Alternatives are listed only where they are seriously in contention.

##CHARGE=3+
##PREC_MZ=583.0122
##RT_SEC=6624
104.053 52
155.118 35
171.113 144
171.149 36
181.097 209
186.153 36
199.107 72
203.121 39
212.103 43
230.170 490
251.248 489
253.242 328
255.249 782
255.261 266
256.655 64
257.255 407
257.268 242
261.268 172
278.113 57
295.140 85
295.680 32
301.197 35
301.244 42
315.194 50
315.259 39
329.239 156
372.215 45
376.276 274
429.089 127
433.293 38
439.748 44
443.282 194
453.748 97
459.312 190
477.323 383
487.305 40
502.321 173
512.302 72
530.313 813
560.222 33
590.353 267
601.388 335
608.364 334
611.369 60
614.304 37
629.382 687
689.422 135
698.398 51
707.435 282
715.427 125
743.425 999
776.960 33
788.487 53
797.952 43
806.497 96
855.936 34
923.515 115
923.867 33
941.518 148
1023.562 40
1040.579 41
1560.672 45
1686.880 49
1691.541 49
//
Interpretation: [TMT6plex]-VNSVNPTVVMTK[TMT6plex]
Probability: 99%
PTMs: a TMT 6/10/11-plex tag on the N-terminus and a TMT 6/10/11-plex tag on K12
Elemental formula: C71[13C]8H137N17[15N]2O22S
Theoretical neutral mass: 1746.0115 Da
Mass error: +1.8 ppm
Matched intensity: 64%
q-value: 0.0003
Observed mass: 1746.015 Da
Peak labels:
104.053 imm. M
171.113 int. PT-CO
181.097 int. PT-H2O
199.107 int. PT
212.103 int. NP
230.170 cleaved tag
295.680 y(3)-H2O²⁺
301.244 a(1)
329.239 b(1)
376.276 y(1)
443.282 b(2)
459.312 y(2)-H2O
477.323 y(2)
502.321 a(3)
512.302 b(3)-H2O
530.313 b(3)
590.353 y(3)-H2O
601.388 a(4)
608.364 y(3)
611.369 b(4)-H2O
629.382 b(4)
689.422 y(4)-H2O
707.435 y(4)
715.427 a(5)
743.425 b(5)
788.487 y(5)-H2O
806.497 y(5)
923.515 b(7)-H2O
941.518 b(7)
1023.562 b(8)-NH3

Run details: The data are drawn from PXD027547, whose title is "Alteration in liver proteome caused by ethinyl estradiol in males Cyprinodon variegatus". The sample comes from Cyprinodon variegatus. The sample: run type: fraction series; material: liver; sex: male; TMT mix: 5 ethinyl estradiol 100 ng/L pools and 5 solvent control (DMSO) pools; time: 7 days exposure. The peptides come from proteins digested with trypsin. Spectrometer: LTQ Orbitrap Elite.